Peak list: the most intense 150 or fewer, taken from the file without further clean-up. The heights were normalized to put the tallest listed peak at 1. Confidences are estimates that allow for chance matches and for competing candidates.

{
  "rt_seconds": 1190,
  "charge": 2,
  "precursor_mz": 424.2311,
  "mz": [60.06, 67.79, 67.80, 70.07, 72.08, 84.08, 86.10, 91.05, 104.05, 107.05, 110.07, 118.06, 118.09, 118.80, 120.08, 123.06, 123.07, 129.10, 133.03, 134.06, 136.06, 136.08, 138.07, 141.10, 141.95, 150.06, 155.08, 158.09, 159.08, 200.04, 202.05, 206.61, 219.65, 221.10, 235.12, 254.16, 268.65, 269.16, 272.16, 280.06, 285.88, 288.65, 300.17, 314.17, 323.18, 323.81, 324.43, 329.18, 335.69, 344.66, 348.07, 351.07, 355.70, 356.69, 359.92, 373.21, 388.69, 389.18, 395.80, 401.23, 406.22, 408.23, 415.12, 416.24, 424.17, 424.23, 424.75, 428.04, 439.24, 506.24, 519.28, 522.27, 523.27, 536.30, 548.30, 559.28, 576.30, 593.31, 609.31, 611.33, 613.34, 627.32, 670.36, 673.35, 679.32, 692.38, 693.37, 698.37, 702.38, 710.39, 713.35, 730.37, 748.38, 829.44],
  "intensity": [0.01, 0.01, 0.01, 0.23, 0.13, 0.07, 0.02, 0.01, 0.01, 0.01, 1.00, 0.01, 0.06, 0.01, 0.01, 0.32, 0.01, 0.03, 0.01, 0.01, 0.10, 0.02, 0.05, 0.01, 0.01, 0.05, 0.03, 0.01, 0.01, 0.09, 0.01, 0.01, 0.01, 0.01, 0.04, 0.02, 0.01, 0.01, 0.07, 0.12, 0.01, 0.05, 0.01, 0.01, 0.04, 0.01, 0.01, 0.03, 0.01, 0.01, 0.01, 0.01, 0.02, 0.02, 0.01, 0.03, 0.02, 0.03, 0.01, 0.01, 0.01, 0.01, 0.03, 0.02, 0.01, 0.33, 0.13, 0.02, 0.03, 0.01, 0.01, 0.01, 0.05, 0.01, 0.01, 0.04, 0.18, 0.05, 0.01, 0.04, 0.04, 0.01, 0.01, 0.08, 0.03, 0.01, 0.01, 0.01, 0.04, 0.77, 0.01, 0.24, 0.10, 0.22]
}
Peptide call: HPRGAGPGV, probability 0.99
Formula: C36H58N14O10
Error: +1.9 ppm
Matched intensity: 63%
Bonds covered: 6 of 8
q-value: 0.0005
From protein: POLG alternative reading frame (POLGARF, A0A3B3IS91)
Location: 207-215
Order not shown by the fragments: R3-A5
Peak identities: Imm-P at 70.07; Imm-V at 72.08; Imm-H at 110.07; y1 at 118.09; internal GP at 155.08; b2 at 235.12; internal PR at 254.16; y3 at 272.16; b6²⁺ at 288.65; y4 at 329.18; y8²⁺ at 355.70; b8-H2O²⁺ at 356.69; b3-H2O at 373.21; p²⁺ at 424.23; internal PRGAG at 439.24; b5 at 519.28; a6 at 548.30; b6-NH3 at 559.28; b6 at 576.30; y7 at 613.34; b7 at 673.35; y8-NH3 at 693.37; a8 at 702.38; y8 at 710.39; b8-NH3 at 713.35; b8 at 730.37

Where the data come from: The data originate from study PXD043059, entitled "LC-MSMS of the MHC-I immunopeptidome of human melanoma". The sample under study is from Homo sapiens. No protease was used to prepare these peptides. The peptides were measured on orbitrap.